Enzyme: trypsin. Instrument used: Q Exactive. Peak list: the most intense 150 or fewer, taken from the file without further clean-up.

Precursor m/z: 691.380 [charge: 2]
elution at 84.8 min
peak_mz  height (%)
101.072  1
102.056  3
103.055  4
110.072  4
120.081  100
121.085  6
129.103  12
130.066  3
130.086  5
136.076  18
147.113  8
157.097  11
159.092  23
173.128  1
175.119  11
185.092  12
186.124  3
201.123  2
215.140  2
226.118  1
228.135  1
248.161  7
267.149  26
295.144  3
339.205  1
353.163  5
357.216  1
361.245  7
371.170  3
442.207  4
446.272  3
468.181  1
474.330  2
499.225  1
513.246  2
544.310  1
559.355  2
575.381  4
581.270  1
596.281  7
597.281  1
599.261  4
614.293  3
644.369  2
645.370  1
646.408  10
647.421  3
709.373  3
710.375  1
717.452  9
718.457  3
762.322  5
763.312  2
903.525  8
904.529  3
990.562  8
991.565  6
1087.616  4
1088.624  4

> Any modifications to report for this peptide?
No modification to report.

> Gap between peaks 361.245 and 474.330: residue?
The separation is 113.085, consistent with leucine or isoleucine (L/I) at residue mass 113.084.

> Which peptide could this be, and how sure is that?
FFPSWAATILTK
How sure: confident

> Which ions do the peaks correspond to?
120.08 -> immonium F; 121.09 -> immonium F iso1; 129.10 -> y1-H2O; 130.09 -> y1-NH3; 147.11 -> y1; 157.10 -> internal PS-CO; 159.09 -> immonium W; 185.09 -> internal PS; 215.14 -> internal TI; 248.16 -> y2; 267.15 -> a2; 295.14 -> b2; 353.16 -> internal PSW-H2O; 357.22 -> internal AATI; 361.25 -> y3; 371.17 -> internal PSW; 442.21 -> internal PSWA; 474.33 -> y4; 513.25 -> internal PSWAA; 544.31 -> y10²⁺; 575.38 -> y5; 614.29 -> internal PSWAAT; 646.41 -> y6; 717.45 -> y7; 718.46 -> y7 iso1; 903.53 -> y8; 904.53 -> y8 iso1; 990.56 -> y9; 991.57 -> y9 iso1; 1087.62 -> y10; 1088.62 -> y10 iso1